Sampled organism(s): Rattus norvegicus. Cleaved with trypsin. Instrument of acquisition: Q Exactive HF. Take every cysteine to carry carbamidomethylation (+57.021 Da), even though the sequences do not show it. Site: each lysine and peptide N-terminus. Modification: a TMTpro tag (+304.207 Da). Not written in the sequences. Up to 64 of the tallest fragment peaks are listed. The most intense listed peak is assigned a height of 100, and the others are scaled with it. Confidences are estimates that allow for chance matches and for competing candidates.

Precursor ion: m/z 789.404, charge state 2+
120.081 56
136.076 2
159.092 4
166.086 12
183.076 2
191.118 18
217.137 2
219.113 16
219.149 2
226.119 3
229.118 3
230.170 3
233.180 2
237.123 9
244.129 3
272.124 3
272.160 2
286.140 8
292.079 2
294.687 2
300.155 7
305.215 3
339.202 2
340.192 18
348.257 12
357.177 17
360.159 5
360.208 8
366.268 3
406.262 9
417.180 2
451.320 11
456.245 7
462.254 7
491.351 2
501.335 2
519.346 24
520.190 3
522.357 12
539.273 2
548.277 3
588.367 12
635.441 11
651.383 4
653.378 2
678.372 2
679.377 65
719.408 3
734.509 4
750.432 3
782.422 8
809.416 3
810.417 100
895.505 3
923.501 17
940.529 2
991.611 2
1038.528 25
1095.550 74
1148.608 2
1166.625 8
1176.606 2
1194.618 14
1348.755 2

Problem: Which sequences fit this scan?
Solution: TICMLDGVFAF
P(correct): 99%

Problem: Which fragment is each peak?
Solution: immonium F = 120.081; y1 = 166.086; y2-H2O = 219.113; int. LD = 229.118; y2 = 237.123; int. DGV = 272.124; int. LDG = 286.140; int. CM = 292.079; whole tag = 305.215; int. MLD = 360.159; b1 = 406.262; int. MLDG = 417.180; a2 = 491.351; b2-H2O = 501.335; b2 = 519.346; int. CMLD = 520.190; a3 = 651.383; b3 = 679.377; a4 = 782.422; b4 = 810.417; a5 = 895.505; b5 = 923.501; b6 = 1038.528; b7 = 1095.550; a8 = 1166.625; b8-H2O = 1176.606; b8 = 1194.618

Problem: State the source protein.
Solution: Asparagine synthetase [glutamine-hydrolyzing] (Asns, P49088), residues 113 to 123.

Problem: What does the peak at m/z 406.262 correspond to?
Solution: The peak at m/z 406.262 belongs to b1, i.e. the first residue (T), charge 1+.

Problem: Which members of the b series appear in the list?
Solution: b1, b2, b3, b4, b5, b6, b7 and b8.

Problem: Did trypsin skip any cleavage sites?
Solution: Zero missed sites.